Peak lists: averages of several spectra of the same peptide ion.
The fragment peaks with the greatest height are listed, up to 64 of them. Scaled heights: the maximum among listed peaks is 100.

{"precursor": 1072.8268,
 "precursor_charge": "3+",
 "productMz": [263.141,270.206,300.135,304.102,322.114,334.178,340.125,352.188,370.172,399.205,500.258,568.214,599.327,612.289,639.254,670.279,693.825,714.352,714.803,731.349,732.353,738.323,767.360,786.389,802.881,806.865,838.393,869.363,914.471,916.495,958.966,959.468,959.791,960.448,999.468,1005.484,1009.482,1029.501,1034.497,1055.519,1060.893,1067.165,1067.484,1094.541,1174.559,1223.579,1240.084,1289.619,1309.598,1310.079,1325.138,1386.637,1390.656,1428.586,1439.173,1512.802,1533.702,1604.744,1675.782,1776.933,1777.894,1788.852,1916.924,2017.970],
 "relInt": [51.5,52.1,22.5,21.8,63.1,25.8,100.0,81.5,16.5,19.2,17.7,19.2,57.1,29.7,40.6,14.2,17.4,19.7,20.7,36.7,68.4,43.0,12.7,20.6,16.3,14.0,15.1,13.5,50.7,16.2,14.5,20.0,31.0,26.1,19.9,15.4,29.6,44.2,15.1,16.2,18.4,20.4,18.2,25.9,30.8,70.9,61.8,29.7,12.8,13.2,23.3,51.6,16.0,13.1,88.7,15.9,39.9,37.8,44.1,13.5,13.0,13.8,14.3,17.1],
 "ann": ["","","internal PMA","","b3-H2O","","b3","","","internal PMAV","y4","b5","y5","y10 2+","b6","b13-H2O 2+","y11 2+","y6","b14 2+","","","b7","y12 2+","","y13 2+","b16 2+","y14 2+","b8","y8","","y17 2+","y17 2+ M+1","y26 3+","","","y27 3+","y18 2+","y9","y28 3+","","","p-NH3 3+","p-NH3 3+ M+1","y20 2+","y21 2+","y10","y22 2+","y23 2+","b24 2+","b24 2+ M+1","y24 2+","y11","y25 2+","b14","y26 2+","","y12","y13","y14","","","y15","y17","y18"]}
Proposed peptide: DSHPMAVMC[+57.0215]GITGALAAFYH[+57.0215]DSLDVNNPR
Confidence: 99%
Modifications: carbamidomethylation on C9 and carbamidomethylation on H20 | Bonds covered: 22 of 28 | Taxon: Escherichia coli | Residues the ladder does not order: G10-I11, G13-A14, S22-L23, N26-R29

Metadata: The sample was prepared from Escherichia coli. Fragment ions were generated by HCD.